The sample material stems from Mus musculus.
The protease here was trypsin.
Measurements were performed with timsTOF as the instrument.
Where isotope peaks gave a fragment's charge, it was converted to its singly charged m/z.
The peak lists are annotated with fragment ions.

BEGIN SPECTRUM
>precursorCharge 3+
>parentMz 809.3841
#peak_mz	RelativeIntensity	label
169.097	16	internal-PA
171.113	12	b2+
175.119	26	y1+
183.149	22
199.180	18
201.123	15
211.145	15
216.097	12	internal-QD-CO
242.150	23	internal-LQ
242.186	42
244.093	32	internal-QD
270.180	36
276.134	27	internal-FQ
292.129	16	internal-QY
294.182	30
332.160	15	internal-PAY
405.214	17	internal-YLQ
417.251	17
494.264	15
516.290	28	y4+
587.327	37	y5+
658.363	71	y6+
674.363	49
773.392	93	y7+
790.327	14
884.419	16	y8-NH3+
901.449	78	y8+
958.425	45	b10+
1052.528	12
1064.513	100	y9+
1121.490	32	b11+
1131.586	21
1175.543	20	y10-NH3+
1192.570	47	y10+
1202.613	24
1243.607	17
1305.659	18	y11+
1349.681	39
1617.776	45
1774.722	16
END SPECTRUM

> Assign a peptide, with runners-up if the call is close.
1. GLFQGDGDPAYLQYQDAANNLR (confident, 99%)

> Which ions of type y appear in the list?
y1, y4, y5, y6, y7, y8, y9, y10 and y11.

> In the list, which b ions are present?
b2, b10 and b11.